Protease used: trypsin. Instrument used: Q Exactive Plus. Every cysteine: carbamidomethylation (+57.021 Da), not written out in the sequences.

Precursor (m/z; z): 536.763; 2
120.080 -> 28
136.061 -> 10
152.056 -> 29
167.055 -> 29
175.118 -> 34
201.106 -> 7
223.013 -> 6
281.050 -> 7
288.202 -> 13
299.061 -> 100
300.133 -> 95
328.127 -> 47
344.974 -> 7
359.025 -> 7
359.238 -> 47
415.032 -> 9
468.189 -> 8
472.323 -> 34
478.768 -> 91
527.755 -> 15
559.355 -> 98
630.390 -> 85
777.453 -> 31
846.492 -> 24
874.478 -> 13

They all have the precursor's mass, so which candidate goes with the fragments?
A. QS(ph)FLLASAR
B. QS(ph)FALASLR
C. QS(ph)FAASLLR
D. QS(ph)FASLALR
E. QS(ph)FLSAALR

D (QS(ph)FASLALR). Matched fragment ions of the b and y series: 3 for A, 5 for B, 5 for C, 7 for D and 5 for E.

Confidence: very high, 99%
Explained peaks: 175.118 y1+ +R | 288.202 y2+ +L | 359.238 y3+ +A | 472.323 y4+ +L | 559.355 y5+ +S | 630.390 y6+ +A | 777.453 y7+ +F | 527.755 precursor-H2O++ | 120.080 immonium F